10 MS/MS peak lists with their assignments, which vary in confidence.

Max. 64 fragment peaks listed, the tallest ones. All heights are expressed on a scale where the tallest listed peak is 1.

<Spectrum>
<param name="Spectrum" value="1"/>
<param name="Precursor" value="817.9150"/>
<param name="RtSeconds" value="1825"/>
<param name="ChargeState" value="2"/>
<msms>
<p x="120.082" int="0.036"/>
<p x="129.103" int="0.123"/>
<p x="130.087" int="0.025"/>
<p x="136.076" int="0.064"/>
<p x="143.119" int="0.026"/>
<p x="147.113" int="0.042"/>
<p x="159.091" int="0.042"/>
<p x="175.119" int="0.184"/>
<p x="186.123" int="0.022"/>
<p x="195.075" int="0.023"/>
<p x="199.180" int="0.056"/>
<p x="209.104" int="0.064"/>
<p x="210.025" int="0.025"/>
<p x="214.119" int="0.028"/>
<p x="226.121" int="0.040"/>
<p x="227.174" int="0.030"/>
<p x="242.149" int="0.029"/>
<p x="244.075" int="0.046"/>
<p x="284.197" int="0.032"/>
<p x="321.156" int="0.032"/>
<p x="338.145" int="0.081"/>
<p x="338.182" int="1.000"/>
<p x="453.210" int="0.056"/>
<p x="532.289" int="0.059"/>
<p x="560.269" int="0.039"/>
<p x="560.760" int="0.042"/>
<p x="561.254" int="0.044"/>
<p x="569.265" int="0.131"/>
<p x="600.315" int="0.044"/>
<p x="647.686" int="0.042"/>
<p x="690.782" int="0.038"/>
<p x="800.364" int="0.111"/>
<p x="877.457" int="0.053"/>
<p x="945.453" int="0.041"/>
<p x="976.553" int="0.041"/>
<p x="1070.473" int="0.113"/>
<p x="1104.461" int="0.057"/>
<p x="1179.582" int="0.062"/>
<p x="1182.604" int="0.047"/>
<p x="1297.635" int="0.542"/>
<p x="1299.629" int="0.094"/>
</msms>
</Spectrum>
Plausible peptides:
* LLGVDQGIDRDN[Deamidated]YR - 0.70
Labelled peaks: Imm-Y (136.076); y(1) (175.119); a(2) (199.180); b(2) (227.174); b(3) (284.197); y(2)-17 (321.156); y(2) (338.182); y(3) (453.210); y(9)-18^2 (560.269); y(9)-17^2 (560.760); y(9)^2 (569.265); b(11) (1182.604); b(12) (1297.635)

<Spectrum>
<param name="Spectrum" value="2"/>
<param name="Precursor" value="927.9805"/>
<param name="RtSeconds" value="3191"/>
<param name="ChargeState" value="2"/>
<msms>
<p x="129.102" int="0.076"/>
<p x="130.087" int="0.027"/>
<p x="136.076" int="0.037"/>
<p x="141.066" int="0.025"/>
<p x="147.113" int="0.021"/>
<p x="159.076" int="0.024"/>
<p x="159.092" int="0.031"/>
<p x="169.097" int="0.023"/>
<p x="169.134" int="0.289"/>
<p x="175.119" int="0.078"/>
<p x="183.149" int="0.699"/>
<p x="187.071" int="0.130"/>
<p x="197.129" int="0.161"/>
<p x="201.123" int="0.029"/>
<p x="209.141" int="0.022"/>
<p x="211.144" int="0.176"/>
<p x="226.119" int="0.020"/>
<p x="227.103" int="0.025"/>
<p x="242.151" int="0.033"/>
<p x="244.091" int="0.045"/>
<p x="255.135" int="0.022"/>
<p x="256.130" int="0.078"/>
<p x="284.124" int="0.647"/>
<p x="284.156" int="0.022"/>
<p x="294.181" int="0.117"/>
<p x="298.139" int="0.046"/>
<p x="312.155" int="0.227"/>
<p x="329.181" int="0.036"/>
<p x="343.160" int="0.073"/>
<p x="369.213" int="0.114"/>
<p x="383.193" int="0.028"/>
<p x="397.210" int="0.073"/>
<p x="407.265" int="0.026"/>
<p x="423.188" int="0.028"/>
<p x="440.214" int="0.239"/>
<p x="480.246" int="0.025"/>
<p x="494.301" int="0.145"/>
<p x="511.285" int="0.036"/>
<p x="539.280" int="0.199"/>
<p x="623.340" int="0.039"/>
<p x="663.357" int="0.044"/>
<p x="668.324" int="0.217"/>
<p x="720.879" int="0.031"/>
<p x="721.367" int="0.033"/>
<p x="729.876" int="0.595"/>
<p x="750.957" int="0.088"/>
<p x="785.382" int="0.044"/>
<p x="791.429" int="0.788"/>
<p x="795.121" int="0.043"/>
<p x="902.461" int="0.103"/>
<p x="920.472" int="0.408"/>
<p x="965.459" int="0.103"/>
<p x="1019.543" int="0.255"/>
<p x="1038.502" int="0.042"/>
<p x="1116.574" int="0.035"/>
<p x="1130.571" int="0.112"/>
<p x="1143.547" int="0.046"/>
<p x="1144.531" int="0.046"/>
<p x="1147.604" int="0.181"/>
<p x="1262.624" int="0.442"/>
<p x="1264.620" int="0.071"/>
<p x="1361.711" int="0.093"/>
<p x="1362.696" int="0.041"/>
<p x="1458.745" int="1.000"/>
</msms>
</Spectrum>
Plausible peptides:
* [Formyl]-GTPIPVDQVEPAESLFK - 0.85
Modifications: formylation on the N-terminus
Formula: C84H131N19O28
Calculated monoisotopic mass: 1853.9411 Da
Matched intensity: 87%
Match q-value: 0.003
Labelled peaks: y(1)-18 (129.102); y(1)-17 (130.087); y(1) (147.113); a(2) (159.076); internal PA (169.097); internal PV-28 (169.134); internal PI-28 (183.149); b(2) (187.071); internal PV (197.129); internal SL (201.123); internal PI (211.144); internal EP (227.103); internal DQ (244.091); a(3) (256.130); b(3) (284.124); y(2) (294.181); internal EPA (298.139); internal PVD (312.155); internal VDQ (343.160); a(4) (369.213); b(4) (397.210); y(3) (407.265); internal PVDQ (440.214); y(4) (494.301); internal PVDQV (539.280); y(5) (623.340); internal PVDQVE (668.324); y(13)-18^2 (720.879); y(13)-17^2 (721.367); y(13)^2 (729.876); y(7) (791.429); y(8)-18 (902.461); y(8) (920.472); y(9) (1019.543); y(10)-17 (1130.571); y(10) (1147.604); y(11) (1262.624); y(13) (1458.745)

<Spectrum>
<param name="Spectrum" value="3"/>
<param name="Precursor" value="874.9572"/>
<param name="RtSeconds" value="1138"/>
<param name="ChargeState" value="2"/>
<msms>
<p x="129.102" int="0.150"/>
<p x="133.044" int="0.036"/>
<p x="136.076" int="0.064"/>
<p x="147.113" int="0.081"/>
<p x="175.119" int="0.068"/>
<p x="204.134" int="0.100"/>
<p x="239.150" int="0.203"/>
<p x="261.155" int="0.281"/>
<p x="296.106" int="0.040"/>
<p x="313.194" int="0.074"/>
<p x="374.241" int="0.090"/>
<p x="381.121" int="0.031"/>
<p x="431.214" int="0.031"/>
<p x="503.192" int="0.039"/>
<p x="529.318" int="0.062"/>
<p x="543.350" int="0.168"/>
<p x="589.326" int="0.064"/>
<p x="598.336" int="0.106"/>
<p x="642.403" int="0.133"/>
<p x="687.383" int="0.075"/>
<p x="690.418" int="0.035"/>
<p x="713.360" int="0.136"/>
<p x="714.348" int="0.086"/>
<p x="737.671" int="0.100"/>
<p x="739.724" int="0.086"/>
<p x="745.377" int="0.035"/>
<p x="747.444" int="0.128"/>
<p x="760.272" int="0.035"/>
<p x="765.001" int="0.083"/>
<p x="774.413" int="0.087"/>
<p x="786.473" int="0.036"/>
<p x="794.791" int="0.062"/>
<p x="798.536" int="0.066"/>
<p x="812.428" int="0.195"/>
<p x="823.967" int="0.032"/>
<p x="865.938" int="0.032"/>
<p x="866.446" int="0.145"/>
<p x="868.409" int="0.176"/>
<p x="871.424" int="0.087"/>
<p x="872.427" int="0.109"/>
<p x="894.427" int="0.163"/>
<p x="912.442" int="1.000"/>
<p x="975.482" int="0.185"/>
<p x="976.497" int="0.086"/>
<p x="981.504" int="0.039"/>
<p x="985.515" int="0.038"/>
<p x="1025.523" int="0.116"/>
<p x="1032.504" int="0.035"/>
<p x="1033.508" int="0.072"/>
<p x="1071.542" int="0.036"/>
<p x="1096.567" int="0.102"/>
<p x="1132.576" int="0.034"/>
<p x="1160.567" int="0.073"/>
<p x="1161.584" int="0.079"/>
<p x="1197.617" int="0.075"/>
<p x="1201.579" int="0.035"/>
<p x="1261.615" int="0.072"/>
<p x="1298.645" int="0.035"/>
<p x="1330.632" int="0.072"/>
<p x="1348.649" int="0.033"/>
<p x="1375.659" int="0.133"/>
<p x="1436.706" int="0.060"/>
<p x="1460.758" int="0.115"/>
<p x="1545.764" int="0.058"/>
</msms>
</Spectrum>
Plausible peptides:
* [Carbamidomethyl]-VRPSSEVYGQTNIGGK - 0.30
Labelled peaks: a(1) (129.102); Imm-Y (136.076); y(1) (147.113); y(2) (204.134); y(3) (261.155); b(2) (313.194); y(4) (374.241); y(6) (589.326); b(6) (713.360); y(8) (774.413); b(7) (812.428); p-18^2 (865.938); p-17^2 (866.446); b(8) (975.482); b(9) (1032.504); a(10) (1132.576); b(10) (1160.567); b(11) (1261.615); b(12) (1375.659); y(14) (1436.706); b(14) (1545.764)

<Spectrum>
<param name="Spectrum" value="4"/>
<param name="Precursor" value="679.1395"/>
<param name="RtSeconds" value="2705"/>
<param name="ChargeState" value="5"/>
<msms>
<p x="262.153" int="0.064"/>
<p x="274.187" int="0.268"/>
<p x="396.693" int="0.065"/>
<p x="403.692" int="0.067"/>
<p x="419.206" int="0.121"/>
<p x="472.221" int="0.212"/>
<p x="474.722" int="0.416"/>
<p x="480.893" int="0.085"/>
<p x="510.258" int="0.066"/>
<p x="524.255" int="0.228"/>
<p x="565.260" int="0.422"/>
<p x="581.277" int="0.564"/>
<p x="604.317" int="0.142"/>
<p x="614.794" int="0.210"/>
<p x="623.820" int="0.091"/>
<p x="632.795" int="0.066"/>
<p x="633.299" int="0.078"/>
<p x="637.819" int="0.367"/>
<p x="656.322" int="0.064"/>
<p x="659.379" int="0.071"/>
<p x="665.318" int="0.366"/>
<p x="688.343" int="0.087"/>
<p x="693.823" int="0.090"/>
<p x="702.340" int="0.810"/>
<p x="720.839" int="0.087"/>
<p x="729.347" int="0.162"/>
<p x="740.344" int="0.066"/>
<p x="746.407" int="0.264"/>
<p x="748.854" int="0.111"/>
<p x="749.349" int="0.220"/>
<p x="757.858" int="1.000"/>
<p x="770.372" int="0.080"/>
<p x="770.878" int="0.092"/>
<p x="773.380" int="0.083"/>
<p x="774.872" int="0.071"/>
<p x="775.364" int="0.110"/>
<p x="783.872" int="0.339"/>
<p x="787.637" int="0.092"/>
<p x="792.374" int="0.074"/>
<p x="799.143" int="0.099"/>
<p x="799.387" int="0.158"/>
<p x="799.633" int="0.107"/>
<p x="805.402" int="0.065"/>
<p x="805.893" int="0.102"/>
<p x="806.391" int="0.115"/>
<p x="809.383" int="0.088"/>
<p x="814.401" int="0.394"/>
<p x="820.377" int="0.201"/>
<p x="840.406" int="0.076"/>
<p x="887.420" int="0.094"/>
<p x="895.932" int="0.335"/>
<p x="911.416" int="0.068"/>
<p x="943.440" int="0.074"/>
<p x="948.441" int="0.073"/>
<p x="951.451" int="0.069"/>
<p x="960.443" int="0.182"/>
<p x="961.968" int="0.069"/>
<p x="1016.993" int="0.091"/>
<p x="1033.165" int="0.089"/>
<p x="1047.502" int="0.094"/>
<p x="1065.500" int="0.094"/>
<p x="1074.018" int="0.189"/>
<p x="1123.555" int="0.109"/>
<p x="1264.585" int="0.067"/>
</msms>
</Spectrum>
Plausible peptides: none found

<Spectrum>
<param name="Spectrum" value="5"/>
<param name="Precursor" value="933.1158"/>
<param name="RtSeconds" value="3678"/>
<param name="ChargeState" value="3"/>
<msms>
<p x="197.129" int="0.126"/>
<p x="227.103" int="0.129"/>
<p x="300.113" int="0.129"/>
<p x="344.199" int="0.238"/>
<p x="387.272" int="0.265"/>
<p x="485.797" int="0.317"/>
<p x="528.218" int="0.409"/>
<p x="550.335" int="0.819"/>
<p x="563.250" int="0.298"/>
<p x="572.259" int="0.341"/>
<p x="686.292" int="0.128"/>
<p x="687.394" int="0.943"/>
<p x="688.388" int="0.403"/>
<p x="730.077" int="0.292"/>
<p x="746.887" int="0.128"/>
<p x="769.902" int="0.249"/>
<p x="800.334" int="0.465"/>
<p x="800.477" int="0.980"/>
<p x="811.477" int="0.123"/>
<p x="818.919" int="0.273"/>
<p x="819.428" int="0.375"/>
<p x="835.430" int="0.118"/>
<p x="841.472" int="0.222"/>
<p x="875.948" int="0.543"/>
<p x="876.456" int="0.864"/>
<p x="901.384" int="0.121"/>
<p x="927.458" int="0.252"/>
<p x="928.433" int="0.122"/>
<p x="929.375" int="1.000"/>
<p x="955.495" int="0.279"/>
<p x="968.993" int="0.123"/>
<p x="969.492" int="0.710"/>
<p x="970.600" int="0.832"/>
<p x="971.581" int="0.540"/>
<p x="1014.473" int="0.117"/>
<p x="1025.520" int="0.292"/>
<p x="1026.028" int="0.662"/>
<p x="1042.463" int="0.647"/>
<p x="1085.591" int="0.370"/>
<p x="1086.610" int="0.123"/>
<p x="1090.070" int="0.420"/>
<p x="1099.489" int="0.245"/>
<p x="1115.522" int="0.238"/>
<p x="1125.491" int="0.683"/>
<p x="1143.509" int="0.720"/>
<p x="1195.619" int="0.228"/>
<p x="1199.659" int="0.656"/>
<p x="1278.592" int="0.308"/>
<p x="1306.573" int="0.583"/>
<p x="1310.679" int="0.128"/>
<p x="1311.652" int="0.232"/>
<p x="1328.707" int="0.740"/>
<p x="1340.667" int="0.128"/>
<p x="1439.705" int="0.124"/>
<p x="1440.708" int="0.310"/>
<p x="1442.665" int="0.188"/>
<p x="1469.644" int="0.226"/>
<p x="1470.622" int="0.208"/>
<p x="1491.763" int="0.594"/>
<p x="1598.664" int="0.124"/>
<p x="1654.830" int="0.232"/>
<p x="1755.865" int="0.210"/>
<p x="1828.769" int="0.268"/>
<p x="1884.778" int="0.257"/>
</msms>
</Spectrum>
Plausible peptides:
* C[Pyro-carbamidomethyl]RIDTGNELTYYENDGILHYVIR - 0.75
Labelled peaks: b(2) (300.113); y(5)^2 (344.199); y(3) (387.272); y(8)^2 (485.797); b(4) (528.218); y(4) (550.335); b(10)-18^2 (563.250); b(10)^2 (572.259); b(6) (686.292); y(5) (687.394); b(7) (800.334); y(6) (800.477); y(13)-18^2 (818.919); a(8) (901.384); b(8) (929.375); y(8) (970.600); a(9) (1014.473); b(9) (1042.463); a(10) (1115.522); b(10)-18 (1125.491); b(10) (1143.509); y(10) (1199.659); b(11) (1306.573); y(11)-18 (1310.679); y(11)-17 (1311.652); y(11) (1328.707); b(12) (1469.644); y(12) (1491.763); b(13) (1598.664); y(13) (1654.830); y(14) (1755.865); b(16) (1884.778)

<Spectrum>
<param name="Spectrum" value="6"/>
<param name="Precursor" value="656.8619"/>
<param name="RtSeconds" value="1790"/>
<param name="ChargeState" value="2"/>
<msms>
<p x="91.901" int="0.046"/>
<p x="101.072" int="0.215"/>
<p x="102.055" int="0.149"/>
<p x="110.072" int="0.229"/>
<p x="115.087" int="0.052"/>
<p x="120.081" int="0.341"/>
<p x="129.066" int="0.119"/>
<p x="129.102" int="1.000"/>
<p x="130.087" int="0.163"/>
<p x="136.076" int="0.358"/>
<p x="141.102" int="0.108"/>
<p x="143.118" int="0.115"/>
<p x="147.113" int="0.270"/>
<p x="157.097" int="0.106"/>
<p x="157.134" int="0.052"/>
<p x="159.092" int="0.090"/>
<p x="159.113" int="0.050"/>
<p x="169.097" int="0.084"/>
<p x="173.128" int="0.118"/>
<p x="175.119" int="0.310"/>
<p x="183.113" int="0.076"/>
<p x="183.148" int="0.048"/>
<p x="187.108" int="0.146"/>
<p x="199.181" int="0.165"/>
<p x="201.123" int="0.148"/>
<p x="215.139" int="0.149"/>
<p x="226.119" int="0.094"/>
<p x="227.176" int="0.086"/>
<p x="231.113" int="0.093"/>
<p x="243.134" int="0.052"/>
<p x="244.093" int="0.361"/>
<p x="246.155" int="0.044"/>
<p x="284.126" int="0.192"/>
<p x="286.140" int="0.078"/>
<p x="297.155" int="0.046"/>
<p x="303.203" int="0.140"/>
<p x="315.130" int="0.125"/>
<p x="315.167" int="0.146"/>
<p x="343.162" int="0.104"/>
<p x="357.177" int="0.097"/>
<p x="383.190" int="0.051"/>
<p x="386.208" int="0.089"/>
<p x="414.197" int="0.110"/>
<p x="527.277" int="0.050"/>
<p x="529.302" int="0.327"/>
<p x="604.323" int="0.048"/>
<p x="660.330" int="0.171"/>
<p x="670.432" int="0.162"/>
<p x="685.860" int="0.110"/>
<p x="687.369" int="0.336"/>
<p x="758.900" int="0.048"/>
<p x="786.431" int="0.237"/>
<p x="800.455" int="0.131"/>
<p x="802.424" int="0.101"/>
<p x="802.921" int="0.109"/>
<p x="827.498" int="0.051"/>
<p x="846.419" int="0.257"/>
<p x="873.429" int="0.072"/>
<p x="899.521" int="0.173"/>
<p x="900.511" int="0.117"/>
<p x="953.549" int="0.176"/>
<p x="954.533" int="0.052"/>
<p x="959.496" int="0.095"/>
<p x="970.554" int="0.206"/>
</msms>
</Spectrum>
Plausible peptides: no confident match

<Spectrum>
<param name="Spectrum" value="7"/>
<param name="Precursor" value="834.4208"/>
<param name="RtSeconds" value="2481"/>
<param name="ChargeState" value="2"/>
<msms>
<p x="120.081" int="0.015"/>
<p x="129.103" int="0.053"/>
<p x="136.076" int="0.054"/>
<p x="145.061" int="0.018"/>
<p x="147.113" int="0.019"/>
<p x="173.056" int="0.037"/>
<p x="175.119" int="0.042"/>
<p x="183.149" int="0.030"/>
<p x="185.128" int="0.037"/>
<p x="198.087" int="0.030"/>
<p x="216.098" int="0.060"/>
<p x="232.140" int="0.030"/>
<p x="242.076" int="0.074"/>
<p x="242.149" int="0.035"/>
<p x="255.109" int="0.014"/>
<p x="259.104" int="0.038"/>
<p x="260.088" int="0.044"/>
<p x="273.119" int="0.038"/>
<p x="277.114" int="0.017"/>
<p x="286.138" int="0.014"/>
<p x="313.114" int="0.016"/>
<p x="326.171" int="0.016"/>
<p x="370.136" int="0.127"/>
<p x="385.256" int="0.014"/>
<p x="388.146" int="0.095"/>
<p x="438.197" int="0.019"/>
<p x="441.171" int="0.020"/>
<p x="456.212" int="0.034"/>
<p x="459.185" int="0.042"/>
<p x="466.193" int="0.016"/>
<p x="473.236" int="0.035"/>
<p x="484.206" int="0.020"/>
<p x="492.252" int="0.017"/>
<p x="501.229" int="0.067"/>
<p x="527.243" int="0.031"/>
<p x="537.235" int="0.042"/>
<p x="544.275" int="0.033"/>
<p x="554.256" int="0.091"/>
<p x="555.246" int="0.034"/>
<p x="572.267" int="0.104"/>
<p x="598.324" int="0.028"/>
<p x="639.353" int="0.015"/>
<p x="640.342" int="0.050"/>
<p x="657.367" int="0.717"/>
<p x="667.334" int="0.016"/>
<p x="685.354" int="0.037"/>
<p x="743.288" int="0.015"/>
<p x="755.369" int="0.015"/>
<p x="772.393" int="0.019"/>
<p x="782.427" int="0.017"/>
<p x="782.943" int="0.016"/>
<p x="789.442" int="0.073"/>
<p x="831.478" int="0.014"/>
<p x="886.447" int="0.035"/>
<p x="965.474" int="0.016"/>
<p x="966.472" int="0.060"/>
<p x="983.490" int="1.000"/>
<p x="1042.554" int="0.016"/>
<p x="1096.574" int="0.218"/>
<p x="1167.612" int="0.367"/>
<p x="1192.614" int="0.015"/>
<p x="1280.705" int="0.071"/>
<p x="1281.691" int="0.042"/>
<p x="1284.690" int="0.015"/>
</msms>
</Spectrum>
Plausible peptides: unidentified

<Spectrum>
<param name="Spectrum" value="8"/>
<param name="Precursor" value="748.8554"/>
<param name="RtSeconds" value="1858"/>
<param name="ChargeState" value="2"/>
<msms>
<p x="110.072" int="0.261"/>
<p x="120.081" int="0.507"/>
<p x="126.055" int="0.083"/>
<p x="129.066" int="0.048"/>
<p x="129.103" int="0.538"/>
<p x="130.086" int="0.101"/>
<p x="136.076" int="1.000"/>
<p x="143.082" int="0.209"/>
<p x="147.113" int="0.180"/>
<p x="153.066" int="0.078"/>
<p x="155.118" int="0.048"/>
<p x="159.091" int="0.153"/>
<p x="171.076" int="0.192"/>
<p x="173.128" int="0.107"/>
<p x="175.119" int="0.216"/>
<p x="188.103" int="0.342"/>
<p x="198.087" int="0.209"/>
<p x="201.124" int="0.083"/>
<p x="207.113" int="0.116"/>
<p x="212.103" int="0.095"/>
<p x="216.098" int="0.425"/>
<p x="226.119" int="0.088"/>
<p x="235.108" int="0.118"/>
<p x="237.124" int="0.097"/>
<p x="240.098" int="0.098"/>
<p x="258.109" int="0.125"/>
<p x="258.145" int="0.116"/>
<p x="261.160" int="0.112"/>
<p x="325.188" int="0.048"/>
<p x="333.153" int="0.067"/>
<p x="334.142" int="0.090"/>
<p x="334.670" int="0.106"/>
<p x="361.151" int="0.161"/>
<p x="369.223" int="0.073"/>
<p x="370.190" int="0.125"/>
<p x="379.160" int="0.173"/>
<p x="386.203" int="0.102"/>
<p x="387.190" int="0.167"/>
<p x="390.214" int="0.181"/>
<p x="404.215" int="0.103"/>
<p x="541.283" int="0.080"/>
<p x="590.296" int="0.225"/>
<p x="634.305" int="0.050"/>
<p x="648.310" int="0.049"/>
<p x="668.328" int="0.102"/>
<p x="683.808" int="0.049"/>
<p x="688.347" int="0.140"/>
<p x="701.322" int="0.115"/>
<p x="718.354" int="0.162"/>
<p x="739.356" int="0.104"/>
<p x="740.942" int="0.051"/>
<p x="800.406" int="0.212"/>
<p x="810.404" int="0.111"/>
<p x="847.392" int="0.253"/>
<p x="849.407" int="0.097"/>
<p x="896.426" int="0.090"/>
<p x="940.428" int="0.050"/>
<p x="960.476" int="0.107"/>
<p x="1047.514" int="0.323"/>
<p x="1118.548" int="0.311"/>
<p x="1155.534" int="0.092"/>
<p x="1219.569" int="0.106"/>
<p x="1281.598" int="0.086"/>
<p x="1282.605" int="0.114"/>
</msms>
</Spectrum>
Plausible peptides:
* [Carbamyl]-ATYASLEQWQEK - 0.80
Labelled peaks: y(1)-18 (129.103); y(1)-17 (130.086); Imm-Y (136.076); y(1) (147.113); Imm-W (159.091); internal SL-28 (173.128); a(2) (188.103); b(2)-18 (198.087); internal SL (201.124); internal YA-28 (207.113); b(2) (216.098); internal YA (235.108); internal EQ-18 (240.098); internal EQ (258.109); y(2)-18 (258.145); b(3)-18 (361.151); b(3) (379.160); y(3)-18 (386.203); y(3)-17 (387.190); y(3) (404.215); y(4) (590.296); y(5)-17 (701.322); y(5) (718.354); y(6) (847.392); y(7) (960.476); y(8) (1047.514); y(9) (1118.548); y(10) (1281.598); y(10)+i (1282.605)

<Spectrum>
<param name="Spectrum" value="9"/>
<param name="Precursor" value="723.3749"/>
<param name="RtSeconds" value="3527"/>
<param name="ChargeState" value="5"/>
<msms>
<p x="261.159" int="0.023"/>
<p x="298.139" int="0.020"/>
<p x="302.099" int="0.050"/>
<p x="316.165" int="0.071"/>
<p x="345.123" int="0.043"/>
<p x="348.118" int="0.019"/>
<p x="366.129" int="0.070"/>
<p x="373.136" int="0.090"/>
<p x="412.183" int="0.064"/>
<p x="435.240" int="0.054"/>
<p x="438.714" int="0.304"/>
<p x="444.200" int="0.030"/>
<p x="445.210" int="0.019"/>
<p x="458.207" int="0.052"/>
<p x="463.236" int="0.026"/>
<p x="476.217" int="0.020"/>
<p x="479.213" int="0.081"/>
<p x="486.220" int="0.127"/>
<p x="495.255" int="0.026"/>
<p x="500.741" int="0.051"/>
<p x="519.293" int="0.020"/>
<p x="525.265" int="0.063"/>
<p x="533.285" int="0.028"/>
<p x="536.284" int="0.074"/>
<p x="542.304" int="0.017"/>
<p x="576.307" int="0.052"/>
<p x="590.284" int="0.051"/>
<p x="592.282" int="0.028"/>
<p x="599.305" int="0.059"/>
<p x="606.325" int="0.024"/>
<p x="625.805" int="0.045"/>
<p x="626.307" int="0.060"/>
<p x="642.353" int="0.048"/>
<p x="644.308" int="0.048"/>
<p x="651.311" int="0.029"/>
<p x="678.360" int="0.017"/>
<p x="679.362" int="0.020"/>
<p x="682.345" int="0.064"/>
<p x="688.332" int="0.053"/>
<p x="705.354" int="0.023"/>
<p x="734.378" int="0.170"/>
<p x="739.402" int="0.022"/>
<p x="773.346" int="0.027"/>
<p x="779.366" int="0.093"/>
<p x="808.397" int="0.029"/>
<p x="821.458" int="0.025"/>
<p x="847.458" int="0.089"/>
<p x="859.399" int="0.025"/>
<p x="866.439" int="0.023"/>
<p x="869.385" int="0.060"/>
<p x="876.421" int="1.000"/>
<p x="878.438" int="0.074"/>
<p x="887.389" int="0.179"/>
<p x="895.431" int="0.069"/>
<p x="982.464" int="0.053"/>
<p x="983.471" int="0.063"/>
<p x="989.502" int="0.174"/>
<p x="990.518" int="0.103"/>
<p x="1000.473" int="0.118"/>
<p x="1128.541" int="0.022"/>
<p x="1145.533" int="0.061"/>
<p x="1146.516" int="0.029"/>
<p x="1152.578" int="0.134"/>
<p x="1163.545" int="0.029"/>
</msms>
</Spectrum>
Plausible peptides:
* RVVEGTPFEC[Carbamidomethyl]LKDTFVGPTLIAFSHEHPGAAAR isolated at M+3 - 0.90
Modifications: carbamidomethylation on C10
Formula: C162H249N45O47S
Calculated monoisotopic mass: 3608.8198 Da
Matched intensity: 15%
Labelled peaks: y(6) (542.304); y(11)^2 (590.284); y(12)^2 (625.805); y(12)^2+i (626.307); b(6) (642.353); y(7) (679.362); y(13)^2 (682.345); b(7) (739.402); y(8) (808.397); y(17)^2 (866.439); y(19)^2 (989.502); y(22)-18^2 (1152.578)

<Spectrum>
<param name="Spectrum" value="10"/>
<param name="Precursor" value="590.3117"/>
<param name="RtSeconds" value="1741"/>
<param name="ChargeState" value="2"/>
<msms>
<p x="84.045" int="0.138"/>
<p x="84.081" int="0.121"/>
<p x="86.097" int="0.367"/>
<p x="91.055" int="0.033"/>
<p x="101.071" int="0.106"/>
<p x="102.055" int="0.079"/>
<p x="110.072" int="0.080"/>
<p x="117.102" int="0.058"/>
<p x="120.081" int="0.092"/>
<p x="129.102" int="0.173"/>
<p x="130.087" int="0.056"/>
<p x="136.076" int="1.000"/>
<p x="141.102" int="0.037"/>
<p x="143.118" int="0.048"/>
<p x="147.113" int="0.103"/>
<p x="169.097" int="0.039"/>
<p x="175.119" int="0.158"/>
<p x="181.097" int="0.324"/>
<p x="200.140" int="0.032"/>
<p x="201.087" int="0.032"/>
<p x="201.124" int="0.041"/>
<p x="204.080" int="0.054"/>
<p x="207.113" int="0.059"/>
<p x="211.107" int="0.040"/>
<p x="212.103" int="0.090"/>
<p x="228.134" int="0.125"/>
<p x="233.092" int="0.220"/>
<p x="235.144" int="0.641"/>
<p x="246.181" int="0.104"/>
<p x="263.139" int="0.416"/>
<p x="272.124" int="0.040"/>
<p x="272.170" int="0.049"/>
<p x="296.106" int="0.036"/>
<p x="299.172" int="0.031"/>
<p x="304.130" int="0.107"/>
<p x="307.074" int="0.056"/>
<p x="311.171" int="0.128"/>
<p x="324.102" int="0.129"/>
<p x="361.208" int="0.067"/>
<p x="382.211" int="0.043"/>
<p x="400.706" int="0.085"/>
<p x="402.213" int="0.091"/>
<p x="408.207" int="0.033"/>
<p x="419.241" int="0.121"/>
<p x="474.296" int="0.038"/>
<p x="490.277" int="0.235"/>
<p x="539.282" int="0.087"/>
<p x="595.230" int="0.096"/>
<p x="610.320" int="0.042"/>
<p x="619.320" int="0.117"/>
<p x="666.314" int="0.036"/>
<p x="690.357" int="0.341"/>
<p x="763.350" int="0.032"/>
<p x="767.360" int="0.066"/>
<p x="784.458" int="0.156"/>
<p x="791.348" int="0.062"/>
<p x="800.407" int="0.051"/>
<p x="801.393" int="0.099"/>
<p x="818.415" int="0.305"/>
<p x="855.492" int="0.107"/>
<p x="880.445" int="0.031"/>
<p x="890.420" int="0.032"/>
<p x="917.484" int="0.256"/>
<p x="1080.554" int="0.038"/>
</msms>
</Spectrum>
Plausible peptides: no reliable match

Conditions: Digested with trypsin. How were the spectra acquired? On Q Exactive HF, using HCD.